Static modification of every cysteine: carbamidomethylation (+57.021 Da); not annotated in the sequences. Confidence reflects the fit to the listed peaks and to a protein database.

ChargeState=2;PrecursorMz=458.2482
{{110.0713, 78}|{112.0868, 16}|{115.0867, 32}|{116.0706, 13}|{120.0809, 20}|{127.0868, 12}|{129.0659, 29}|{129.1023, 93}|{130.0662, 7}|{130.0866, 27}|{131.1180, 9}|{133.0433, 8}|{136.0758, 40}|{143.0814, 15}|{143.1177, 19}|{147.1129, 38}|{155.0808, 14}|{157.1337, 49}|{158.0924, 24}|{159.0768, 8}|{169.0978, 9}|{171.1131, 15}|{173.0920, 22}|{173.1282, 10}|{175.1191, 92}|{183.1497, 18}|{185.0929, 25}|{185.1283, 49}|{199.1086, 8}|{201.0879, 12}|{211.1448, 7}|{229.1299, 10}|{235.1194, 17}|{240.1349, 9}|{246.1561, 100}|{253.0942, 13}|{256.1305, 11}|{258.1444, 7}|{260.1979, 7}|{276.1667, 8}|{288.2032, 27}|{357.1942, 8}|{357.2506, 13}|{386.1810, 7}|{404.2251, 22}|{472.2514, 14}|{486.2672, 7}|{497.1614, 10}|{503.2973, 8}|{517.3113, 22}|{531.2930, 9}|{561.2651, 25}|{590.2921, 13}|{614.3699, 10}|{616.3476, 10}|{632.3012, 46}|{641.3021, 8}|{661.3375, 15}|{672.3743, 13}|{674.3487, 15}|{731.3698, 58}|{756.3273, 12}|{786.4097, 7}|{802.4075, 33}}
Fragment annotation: 246.1561 -> y2; 175.1191 -> y1; 731.3698 -> y7; 157.1337 -> a2; 185.1283 -> b2; 632.3012 -> y6; 802.4075 -> y8; 561.2651 -> y5; 158.0924 -> y1-NH3; 112.0868 -> R-NH3 immonium; 229.1299 -> y2-NH3
Possible peptides: {"LAVAAEDAR": "99%"}
Mods: none; Chemical formula: C38H66N12O14; Error: -0.3 ppm; Intensity explained: 36%; Bonds covered: 6 of 8; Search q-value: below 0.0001; Protein match: Coronin (CORO7, G1SCT5); Position in protein: 552-560; Species: Oryctolagus cuniculus; Order not shown by the fragments: A5-D7

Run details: Sample origin: Oryctolagus cuniculus. Sample conditions: material: brain-derived extracellular vesicles. Proteins were cut into peptides with trypsin. Note that the instrument was Orbitrap Exploris 240.